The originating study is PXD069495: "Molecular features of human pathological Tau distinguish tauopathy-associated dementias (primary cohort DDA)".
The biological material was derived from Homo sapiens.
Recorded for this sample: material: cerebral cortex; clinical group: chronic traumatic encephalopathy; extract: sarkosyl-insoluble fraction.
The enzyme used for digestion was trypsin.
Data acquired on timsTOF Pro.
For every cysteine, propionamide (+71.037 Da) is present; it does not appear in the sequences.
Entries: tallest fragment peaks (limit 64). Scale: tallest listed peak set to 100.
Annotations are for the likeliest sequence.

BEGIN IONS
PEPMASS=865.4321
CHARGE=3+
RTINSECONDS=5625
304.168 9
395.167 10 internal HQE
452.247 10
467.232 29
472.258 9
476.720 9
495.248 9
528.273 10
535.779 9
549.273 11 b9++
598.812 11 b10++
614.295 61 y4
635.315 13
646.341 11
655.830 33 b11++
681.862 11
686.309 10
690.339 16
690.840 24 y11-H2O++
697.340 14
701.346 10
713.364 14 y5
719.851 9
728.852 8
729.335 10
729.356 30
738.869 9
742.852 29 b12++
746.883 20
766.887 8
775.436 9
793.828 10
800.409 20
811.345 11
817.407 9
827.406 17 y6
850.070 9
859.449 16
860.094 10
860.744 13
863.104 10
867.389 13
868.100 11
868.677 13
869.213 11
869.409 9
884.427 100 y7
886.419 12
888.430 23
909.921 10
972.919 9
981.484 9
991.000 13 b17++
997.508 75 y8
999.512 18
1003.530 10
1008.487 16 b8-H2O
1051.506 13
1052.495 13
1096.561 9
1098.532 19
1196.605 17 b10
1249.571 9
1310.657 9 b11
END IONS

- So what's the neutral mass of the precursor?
  It is 2593.274 Da, since (m/z − 1.00728) × 3 gives that value.

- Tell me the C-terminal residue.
  The residue is arginine (R).

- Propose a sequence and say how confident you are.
  LINYHQEQAVNCLLGNVFYER
Estimated confidence: 0.99
Alternative assignments: none

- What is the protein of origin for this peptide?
  Glycogen debranching enzyme (AGL, P35573), residues 388 to 408.

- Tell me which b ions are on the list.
  b9, b10, b11, b12 and b17.

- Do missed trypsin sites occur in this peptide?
  No missed cleavages.